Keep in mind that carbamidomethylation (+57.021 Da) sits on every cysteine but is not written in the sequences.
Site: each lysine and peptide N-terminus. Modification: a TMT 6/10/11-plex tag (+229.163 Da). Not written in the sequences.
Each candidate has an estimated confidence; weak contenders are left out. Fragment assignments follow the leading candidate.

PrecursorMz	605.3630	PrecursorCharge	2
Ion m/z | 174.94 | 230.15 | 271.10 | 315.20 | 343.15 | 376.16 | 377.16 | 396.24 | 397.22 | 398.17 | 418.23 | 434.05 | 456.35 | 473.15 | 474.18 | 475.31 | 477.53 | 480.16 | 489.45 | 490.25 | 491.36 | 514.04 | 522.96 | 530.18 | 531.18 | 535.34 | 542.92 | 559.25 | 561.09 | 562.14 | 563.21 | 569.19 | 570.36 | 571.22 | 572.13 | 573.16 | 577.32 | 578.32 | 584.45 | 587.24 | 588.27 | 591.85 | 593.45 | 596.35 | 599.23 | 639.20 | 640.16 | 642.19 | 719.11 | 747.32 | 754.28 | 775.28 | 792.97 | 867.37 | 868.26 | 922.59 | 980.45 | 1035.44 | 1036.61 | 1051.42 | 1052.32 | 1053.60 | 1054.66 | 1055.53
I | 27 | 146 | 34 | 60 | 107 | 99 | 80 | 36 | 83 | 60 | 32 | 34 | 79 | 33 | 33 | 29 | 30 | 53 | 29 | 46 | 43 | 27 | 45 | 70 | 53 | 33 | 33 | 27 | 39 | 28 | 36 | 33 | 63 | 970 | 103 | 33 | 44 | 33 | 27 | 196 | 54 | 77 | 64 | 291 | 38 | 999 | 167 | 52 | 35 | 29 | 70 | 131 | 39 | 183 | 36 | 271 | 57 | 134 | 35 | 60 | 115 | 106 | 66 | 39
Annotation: 174.94 y1; 639.20 y5; 754.28 y6; 867.37 y7; 343.15 b1; 456.35 b2; 571.22 b3; 775.28 b5; 922.59 b6; 1035.44 b7; 271.10 y2-NH3; 418.23 y3-NH3; 315.20 a1; 596.35 prec-H2O(2+); 572.13 b3 M+1; 640.16 y5 M+1; 868.26 y7 M+1; 1036.61 b7 M+1
Best candidate: LLDGFFIR (99%)
Elemental formula: C56[13C]4H93N12[15N]O13; Mass error: -0.5 ppm; Intensity explained: 60%; Bonds covered: 6 of 7; Residues the ladder does not order: G4-F5

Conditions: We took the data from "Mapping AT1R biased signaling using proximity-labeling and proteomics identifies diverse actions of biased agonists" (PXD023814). Sample organism: Homo sapiens. Digestion of the proteins employed trypsin. Fragmentation method: CID. Expect fragment mass errors of up to 0.5 m/z.